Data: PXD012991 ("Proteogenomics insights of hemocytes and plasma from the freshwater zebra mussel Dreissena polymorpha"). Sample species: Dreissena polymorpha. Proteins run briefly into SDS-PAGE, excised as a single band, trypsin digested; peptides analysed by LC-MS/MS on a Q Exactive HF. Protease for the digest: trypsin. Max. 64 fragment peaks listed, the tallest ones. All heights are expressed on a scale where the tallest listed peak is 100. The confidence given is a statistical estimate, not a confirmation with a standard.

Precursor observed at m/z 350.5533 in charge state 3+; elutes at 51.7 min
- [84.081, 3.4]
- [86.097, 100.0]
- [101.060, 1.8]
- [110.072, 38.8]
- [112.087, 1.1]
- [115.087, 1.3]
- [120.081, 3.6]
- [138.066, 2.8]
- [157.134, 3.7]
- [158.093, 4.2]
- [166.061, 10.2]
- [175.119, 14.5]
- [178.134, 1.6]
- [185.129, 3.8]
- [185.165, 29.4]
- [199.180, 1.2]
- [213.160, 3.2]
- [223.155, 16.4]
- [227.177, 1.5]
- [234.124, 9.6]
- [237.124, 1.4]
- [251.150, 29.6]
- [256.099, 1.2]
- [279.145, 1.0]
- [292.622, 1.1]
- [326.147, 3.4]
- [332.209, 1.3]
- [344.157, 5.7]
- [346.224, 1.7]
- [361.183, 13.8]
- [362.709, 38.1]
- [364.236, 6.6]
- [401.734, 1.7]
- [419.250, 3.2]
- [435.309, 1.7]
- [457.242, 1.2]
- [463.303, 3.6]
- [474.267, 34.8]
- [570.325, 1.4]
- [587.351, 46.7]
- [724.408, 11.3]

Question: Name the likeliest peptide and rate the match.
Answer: LVLHLIGER
Est. probability: 0.99
Also possible: none in contention

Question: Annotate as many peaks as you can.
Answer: 175.119: y1, 361.183: y3, 474.267: y4, 587.351: y5, 724.408: y6, 362.709: y6++, 419.250: y7++, 213.160: b2, 463.303: b4, 158.093: y1-NH3, 344.157: y3-NH3, 457.242: y4-NH3, 570.325: y5-NH3, 185.165: a2, 435.309: a4, 199.180: internal-LI-CO, 223.155: internal-LH-CO, 227.177: internal-LI, 251.150: internal-LH, 364.236: internal-LHL, 86.097: immonium L/I, 110.072: immonium H, 112.087: immonium R-NH3

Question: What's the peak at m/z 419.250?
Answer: Assignment for m/z 419.250: y7++, i.e. the last 7 residues (LHLIGER), charge 2+.

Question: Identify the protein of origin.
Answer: Complex I-49kD (DPMN_058193, A0A9D4C1B5), residues 101 to 109.